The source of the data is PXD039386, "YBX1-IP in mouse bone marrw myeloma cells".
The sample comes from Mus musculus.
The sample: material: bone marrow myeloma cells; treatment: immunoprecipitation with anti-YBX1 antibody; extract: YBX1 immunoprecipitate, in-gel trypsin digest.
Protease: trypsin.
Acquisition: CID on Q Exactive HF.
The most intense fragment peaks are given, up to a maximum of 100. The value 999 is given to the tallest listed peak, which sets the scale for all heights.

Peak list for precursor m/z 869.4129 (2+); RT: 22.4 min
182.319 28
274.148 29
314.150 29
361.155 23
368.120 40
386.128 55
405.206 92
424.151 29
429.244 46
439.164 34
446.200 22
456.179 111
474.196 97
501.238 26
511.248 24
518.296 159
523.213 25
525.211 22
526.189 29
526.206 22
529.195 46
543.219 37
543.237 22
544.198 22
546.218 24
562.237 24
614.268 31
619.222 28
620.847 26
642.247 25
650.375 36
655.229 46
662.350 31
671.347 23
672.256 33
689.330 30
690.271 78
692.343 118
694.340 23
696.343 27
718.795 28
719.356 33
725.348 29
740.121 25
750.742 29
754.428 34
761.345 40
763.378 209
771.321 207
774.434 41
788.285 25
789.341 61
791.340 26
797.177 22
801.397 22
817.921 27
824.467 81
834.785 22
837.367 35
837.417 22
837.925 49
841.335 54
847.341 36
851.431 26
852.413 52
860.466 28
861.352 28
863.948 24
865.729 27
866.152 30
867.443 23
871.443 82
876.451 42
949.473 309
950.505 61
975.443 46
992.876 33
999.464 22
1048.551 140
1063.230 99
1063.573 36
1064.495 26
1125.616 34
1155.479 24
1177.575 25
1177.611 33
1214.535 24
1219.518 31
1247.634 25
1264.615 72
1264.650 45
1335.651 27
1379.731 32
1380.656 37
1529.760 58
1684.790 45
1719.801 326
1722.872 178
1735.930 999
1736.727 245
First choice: GSSGNASEVSVAC[Propionamide]LTER (90%)
Calculated mass: 1736.7999 Da | Mass error: +6.5 ppm | Share of listed intensity explained: 32% | Bonds covered: 10 of 16 | Species: Mus musculus | Measured neutral mass: 1736.811 Da | Residues the ladder does not order: G1-G4, S10-V11, T15-R17
Peaks accounted for: b5-17 = 386.13, y3 = 405.21, a6 = 446.20, b6-18 = 456.18, b6 = 474.20, y4 = 518.30, b7-18 = 543.22, b7-17 = 544.20, b8-18 = 672.26, b8 = 690.27, y5 = 692.34, y13(2+) = 725.35, a9 = 761.35, y6 = 763.38, b9-18 = 771.32, b9 = 789.34, y8 = 949.47, b11 = 975.44, y9 = 1048.55, y10 = 1177.58, y11 = 1264.62, y12 = 1335.65